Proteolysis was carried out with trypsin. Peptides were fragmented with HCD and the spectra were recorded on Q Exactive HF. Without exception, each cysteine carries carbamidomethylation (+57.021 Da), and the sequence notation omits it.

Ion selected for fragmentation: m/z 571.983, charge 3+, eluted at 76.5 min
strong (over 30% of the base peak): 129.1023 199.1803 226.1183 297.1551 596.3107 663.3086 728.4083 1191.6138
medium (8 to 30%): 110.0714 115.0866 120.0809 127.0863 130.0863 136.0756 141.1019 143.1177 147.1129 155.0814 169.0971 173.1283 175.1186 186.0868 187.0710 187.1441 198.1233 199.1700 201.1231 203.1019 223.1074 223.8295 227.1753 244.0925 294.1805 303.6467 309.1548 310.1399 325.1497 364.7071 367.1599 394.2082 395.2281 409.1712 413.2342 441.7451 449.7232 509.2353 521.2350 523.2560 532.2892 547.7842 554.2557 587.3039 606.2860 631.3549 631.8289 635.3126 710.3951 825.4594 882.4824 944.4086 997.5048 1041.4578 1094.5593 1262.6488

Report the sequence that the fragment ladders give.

At charge 3+, a precursor m/z of 571.983 gives a neutral mass of 1712.927 Da.

y series read C-terminus first; origin at water plus a proton (19.018):
y1 147.1129: +128.0951 = K
y2 294.1805: +147.0676 = F
y3 395.2281: +101.0476 = T
y4 532.2892: +137.0611 = H
y5 631.3549: +99.0657 = V
y6 728.4083: +97.0534 = P
y7 825.4594: +97.0511 = P
y8 882.4824: +57.0230 = G
y9 997.5048: +115.0224 = D
y10 1094.5593: +97.0545 = P
y11 1191.6138: +97.0545 = P
y12 1262.6488: +71.0350 = A
Delta (MH+ - last y): 451.29 = a stretch of undetermined residues

The steps fix (451.29 Da)APPDGPPVHTFK, where a mass stands for residues that they leave open.

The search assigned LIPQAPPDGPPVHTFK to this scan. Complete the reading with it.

The gap of 451.29 is LIPQ, calculated 451.279.
Total: 1712.925 Da calculated, 1712.927 Da from the precursor.

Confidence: 99%
Assigned peaks: 110.0714 [immonium H] | 120.0809 [immonium F] | 127.0863 [internal-GP-CO] | 129.1023 [y1-H2O+] | 130.0863 [y1-NH3+] | 141.1019 [internal-AP-CO] | 147.1129 [y1+] | 155.0814 [internal-GP] | 169.0971 [internal-AP] | 198.1233 [internal-PQ-CO] | 199.1803 [a2+] | 226.1183 [internal-PQ] | 227.1753 [b2+] | 294.1805 [y2+] | 297.1551 [internal-PQA] | 310.1399 [internal-PPD] | 364.7071 [y6++] | 367.1599 [internal-PPDG] | 394.2082 [internal-PQAP] | 395.2281 [y3+] | 413.2342 [y7++] | 441.7451 [y8++] | 532.2892 [y4+] | 547.7842 [y10++] | 587.3039 [y11-H2O++] | 596.3107 [y11++] | 606.2860 [internal-PQAPPD] | 631.3549 [y5+] | 631.8289 [y12++] | 710.3951 [y6-H2O+] | 728.4083 [y6+] | 825.4594 [y7+] | 882.4824 [y8+] | 997.5048 [y9+] | 1094.5593 [y10+] | 1191.6138 [y11+] | 1262.6488 [y12+]